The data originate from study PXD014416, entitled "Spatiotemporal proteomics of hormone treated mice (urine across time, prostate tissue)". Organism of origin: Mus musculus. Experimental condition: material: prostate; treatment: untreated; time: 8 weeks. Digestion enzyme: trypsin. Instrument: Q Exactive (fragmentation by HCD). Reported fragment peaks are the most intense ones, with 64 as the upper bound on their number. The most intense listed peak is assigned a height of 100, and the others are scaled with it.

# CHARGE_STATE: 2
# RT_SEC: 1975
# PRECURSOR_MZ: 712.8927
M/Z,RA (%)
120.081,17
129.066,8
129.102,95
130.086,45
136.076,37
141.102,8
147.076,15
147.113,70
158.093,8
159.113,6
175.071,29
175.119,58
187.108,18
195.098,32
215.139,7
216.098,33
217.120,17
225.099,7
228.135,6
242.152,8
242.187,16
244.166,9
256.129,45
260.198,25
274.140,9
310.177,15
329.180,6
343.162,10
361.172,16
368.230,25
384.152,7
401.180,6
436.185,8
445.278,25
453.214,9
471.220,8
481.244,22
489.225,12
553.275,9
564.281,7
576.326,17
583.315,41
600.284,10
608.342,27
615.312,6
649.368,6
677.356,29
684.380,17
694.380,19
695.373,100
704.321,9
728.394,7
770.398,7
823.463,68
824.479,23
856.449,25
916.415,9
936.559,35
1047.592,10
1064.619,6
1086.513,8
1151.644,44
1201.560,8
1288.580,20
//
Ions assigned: 147.113 = y1, 260.198 = y2, 445.278 = y4, 608.342 = y5, 695.373 = y6, 823.463 = y7, 936.559 = y8, 1064.619 = y9, 1151.644 = y10, 576.326 = y10(2+), 175.071 = b2, 274.140 = b3, 361.172 = b4, 489.225 = b5, 129.102 = y1-18, 130.086 = y1-17, 242.187 = y2-18, 677.356 = y6-18, 1047.592 = y9-17, 256.129 = b3-18, 343.162 = b4-18, 471.220 = b5-18, 147.076 = a2, 159.113 = internal-SV-28, 187.108 = internal-SV, 216.098 = internal-SQ, 242.152 = internal-QI, 329.180 = internal-SQI, 436.185 = internal-SYGQ, 136.076 = imm(Y)
Peptide call: SSVSQIKSYGQLK (confidence 0.99)
Error: +2.6 ppm
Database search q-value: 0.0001
Measured neutral mass: 1423.771 Da